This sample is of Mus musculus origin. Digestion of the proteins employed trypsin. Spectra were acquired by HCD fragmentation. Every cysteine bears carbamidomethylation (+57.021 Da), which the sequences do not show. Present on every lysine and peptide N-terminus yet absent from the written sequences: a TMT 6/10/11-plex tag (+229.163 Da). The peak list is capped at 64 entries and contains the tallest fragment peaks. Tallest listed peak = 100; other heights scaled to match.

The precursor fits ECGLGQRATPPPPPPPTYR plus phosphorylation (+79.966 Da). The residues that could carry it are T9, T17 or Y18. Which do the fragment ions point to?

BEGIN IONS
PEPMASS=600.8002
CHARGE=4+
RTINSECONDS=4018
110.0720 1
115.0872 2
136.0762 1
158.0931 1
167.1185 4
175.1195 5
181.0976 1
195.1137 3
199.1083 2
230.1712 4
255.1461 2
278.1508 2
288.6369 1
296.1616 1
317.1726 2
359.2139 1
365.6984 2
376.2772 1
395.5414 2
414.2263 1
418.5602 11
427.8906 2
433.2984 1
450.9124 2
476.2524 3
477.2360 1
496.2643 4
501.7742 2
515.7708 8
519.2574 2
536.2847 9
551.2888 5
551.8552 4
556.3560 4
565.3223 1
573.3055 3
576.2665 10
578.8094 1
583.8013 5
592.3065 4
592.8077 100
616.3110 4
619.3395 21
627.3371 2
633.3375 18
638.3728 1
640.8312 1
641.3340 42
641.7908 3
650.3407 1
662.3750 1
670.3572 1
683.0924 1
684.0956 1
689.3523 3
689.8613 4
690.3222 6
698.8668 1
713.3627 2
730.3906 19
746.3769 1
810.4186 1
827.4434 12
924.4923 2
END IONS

T9 accounts for y5 at 633.3375, y6 at 730.3906 and y7 at 827.4434, which T17 cannot do. The evidence from y5 at 633.3375, y6 at 730.3906 and y7 at 827.4434 fits T9 and not Y18. The site is T9, and the peptide is written ECGLGQRAT(ph)PPPPPPPTYR.

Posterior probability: 99%
Peak assignments: 175.1195: y1, 536.2847: y4, 633.3375: y5, 317.1726: y5²⁺, 730.3906: y6, 365.6984: y6²⁺, 827.4434: y7, 414.2263: y7²⁺, 924.4923: y8, 359.2139: b1, 576.2665: b3, 689.3523: b4, 746.3769: b5, 515.7708: b7²⁺, 551.2888: b8²⁺, 641.7908: b9²⁺, 690.3222: b10²⁺, 158.0931: y1-NH3, 519.2574: y4-NH3, 616.3110: y5-NH3, 713.3627: y6-NH3, 810.4186: y7-NH3, 592.8077: b9-H3PO4²⁺, 641.3340: b10-H3PO4²⁺, 689.8613: b11-H3PO4²⁺, 167.1185: int PP-CO, 181.0976: int PT-H2O, 195.1137: int PP, 199.1083: int PT, 278.1508: int PPT-H2O, 296.1616: int PPT, 136.0762: immonium Y, 230.1712: cleaved tag